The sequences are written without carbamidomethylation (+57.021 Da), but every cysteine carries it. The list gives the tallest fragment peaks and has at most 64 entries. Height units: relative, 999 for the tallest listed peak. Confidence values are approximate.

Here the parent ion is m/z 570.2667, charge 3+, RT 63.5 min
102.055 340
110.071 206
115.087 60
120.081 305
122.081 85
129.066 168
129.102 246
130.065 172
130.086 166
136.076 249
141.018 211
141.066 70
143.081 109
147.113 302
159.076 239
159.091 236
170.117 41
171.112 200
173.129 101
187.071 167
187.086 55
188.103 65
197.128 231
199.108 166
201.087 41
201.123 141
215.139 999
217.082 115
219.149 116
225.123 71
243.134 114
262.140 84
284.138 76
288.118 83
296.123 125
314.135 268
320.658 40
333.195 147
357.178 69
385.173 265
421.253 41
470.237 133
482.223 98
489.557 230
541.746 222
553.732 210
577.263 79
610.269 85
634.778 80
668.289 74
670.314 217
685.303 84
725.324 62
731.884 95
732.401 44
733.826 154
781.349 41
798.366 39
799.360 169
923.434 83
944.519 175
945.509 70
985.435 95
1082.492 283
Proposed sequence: EIPTDAPWEAQ[Deamidated]HADK 0.99
Molecular formula: C75H109N19O27
Theoretical neutral mass: 1707.7740 Da
Precursor mass error: +2.5 ppm
Bonds covered: 11 of 14
Protein's organism: Homo sapiens
Measured neutral mass: 1707.778 Da
Fragment annotation:
ion	m/z
a1	102.055
Imm-H	110.071
y1-H2O	129.102
y1-NH3	130.086
y1	147.113
DA-CO internal	159.076
Imm-W	159.091
PT-CO internal	171.112
DA internal	187.071
PT internal	199.108
EA internal	201.087
a2	215.139
TD internal	217.082
b2-H2O	225.123
b2	243.134
y2	262.140
PW internal	284.138
TDA internal	288.118
PTD-H2O internal	296.123
PTD internal	314.135
PTDA internal	385.173
y4	470.237
PTDAP internal	482.223
y13³⁺	489.557
y9²⁺	541.746
y10²⁺	577.263
y11²⁺	634.778
y6	670.314
y12²⁺	685.303
y13-NH3²⁺	725.324
y13²⁺	733.826
y7-H2O	781.349
y7	799.360
y8	985.435
y9	1082.492

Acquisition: Origin (species): Homo sapiens. Experimental condition: method: Q Exactive, LC-MS/MS. The enzyme used for digestion was trypsin. Fragmentation method: HCD.